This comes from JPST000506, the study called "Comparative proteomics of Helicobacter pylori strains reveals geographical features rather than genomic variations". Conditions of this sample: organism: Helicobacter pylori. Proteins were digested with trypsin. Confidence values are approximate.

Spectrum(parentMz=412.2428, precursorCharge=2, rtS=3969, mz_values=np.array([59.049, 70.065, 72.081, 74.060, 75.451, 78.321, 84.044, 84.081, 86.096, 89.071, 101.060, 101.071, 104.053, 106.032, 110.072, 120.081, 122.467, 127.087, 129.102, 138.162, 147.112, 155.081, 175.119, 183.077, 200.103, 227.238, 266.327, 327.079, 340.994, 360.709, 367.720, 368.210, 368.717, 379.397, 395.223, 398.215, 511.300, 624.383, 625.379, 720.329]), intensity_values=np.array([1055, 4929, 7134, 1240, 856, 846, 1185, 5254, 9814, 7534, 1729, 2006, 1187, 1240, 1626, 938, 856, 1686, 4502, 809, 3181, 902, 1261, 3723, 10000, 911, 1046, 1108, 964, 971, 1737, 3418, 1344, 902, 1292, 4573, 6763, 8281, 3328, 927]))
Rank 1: AQILGH(+57.02)K
Estimated confidence: 65%
Precursor neutral mass: 822.471 Da
Annotation: immonium Q-NH3 84.044, immonium K-NH3 84.081, immonium L/I 86.096, immonium Q 101.071, immonium H 110.072, y1-H2O 129.102, y1 147.112, b2-NH3 183.077, b2 200.103, y6-NH3²⁺ 368.210, y3 398.215, y4 511.300, y5 624.383